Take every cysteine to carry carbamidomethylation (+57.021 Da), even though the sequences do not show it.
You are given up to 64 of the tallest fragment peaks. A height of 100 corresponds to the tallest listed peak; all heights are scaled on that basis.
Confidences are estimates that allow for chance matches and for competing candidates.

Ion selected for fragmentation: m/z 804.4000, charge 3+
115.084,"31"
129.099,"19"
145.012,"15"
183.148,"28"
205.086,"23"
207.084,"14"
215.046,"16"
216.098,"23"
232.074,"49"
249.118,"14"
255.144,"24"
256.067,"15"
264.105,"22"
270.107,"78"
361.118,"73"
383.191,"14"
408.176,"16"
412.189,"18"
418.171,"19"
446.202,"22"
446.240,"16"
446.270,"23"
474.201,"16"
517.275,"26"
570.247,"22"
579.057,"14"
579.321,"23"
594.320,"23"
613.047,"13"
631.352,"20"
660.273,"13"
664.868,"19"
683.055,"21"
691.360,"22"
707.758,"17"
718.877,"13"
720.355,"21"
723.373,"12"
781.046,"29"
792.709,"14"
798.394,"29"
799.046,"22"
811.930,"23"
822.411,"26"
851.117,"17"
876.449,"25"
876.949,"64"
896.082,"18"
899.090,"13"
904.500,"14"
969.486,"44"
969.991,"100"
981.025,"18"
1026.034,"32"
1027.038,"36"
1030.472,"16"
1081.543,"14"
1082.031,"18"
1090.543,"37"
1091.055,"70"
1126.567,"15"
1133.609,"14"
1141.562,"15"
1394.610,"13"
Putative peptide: ACELWEQILQDHPTDMLALK
Estimated confidence: 0.90
Other possibilities: none close
Modified residues: only the fixed ones | Molecular formula: C106H167N27O33S2 | Precursor error: +5.0 ppm | Explained intensity: 32% | Observed mass: 2410.178 Da
Ions assigned: 969.991: y16(2+) iso1; 361.118: b3; 232.074: b2; 969.486: y16(2+); 1090.543: y18(2+); 1026.034: y17(2+); 798.394: parent-18(3+); 876.449: y15(2+); 811.930: y14(2+); 691.360: y12(2+); 1082.031: y18-17(2+); 1030.472: b8; 474.201: b4; 1081.543: y18-18(2+); 660.273: b5

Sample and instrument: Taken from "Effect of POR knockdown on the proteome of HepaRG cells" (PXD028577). The analysed material came from Homo sapiens. Enzymatic digestion was performed using trypsin. The instrument used was 6550 iFunnel Q-TOF LC/MS.